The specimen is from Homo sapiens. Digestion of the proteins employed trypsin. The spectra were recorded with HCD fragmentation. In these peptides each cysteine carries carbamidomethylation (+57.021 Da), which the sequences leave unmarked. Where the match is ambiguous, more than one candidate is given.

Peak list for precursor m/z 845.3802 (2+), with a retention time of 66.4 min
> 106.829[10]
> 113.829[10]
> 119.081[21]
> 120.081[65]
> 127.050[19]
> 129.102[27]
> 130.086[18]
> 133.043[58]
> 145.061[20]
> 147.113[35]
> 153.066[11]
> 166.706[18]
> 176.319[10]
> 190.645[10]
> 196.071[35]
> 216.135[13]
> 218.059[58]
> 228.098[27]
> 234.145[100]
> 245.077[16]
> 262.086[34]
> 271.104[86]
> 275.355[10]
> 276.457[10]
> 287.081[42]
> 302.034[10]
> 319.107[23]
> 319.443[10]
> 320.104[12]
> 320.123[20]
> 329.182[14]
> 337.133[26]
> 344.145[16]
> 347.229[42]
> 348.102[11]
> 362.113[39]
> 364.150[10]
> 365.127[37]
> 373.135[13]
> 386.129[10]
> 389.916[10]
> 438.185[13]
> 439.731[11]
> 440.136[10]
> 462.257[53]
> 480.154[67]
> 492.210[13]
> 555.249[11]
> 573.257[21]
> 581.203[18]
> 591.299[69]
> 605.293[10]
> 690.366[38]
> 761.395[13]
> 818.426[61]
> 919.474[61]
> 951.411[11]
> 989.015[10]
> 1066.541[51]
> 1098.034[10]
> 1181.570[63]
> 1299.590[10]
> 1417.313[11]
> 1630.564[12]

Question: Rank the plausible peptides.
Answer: (+43.01)-TCGFDFTGAVEDISK
ID confidence: 99%
Competing matches: n/a

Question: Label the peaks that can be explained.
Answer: 147.113 y1, 234.145 y2, 347.229 y3, 462.257 y4, 591.299 y5, 690.366 y6, 818.426 y8, 919.474 y9, 1066.541 y10, 1181.570 y11, 145.061 b1, 362.113 b3, 129.102 y1-18, 130.086 y1-17, 216.135 y2-18, 287.081 b2-18, 218.059 CG internal, 245.077 ED internal, 320.123 GFD internal, 329.182 TGAV internal, 344.145 VED internal, 364.150 DFT internal, 365.127 CGF internal, 480.154 CGFD internal, 120.081 F immonium, 133.043 C(cam) immonium

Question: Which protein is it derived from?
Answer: Aspartate aminotransferase, mitochondrial (GOT2, P00505), residues 186 to 200.

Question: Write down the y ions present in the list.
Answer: y1, y2, y3, y4, y5, y6, y8, y9, y10 and y11.